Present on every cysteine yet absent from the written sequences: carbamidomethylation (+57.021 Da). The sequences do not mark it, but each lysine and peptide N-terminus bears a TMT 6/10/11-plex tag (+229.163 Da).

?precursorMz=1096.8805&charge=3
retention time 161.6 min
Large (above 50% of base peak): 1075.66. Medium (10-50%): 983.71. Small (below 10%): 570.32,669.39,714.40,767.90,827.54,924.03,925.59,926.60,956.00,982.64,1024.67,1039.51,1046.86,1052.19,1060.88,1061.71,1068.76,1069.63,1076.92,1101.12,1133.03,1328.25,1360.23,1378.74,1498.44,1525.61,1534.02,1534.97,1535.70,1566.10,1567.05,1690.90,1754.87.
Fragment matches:
1754.87	y14
925.59	b7
1024.67	b8
1075.66	y18-H2O++
Possible sequences:
1. GGPEVQQVPAGERPLWFICSGM(+15.99)GTQWR, probability 90%
PTMs: oxidation on M22
Chemical formula: C143[13C]4H223N40[15N]O41S2
Calculated mass: 3287.6171 Da
Precursor error: +0.8 ppm
Source protein: Fatty acid synthase (FASN, P49327)
Order taken from the database: G1-Q7, P9-R13, P14-R27

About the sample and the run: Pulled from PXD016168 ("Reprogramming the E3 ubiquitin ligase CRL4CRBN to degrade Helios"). The specimen is from Homo sapiens. The sample: run type: fraction series; strain: Jurkat; material: cells; health: T-cell acute lymphoblastic leukemia cell line; time: 4 hours; tmt channels: vehicle (DMSO) x3, ALV1 1 µM, ALV2 1 µM; fraction: 8. Peptides were generated by digestion with trypsin. Fragmentation was carried out by CID, with Orbitrap Fusion Lumos as the instrument. The fragment scans are low resolution (about ±0.5 m/z).